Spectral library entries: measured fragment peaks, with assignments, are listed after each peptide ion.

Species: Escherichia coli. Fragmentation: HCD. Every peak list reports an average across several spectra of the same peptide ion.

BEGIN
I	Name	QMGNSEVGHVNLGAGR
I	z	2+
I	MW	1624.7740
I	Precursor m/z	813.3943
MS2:
167.081;94
175.119;74 "y1"
184.108;132
209.139;288 "int(HV-CO)"
232.111;106 "a2"
232.140;87 "y2"
237.134;251 "int(HV)"
243.079;52 "b2-NH3"
260.106;73 "b2"
350.164;94
360.199;247 "y4"
368.176;59
369.122;68
386.149;59
414.144;127 "b4-NH3"
473.283;112 "y5"
483.165;88
501.176;133 "b5-NH3"
587.326;352 "y6"
598.311;62 "y12^2+"
612.208;91
683.844;147 "y14^2+"
686.394;264 "y7"
749.364;79 "y15^2+"
795.382;62
795.877;186
796.370;218
804.388;614 "precursor-H2O^2+"
804.884;999 "precursor-NH3^2+"
823.453;204 "y8"
880.474;704 "y9"
923.367;94 "b9-NH3"
979.542;317 "y10"
1022.436;52 "b10-NH3"
1108.587;130 "y11"
1158.498;84
1195.617;143 "y12"
1257.566;55
1366.682;218 "y14"
1388.608;171
END
Confidence: 0.99

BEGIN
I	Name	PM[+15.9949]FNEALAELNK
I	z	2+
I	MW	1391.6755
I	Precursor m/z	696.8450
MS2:
120.081;593 "Imm-F"
129.102;886 "y1-H2O"
130.087;286 "y1-NH3"
136.076;495
147.113;428 "y1"
153.102;543
157.134;132
173.129;120
175.119;669
181.097;507 "b2-CH4SO"
187.144;121
197.129;132
199.181;120
200.103;262
201.123;120
209.092;141
215.139;128
217.100;122 "a2"
226.119;350
228.135;147 "int(LN)"
244.093;168 "int(NE)"
244.129;259 "y2-NH3"
245.096;999 "b2"
261.156;674 "y2"
262.119;134 "int(FN)"
267.116;126
315.130;198 "int(NEA)"
374.241;300 "y3"
392.164;169 "b3"
462.199;133 "int(FNEA)"
503.284;200 "y4"
506.207;113 "b4"
574.321;273 "y5"
635.248;149 "b5"
642.287;120 "b6-CH4SO"
687.406;169 "y6"
706.282;199 "b6"
758.445;149 "y7"
1001.529;147 "y9"
1148.595;246 "y10"
END
Confidence: 0.99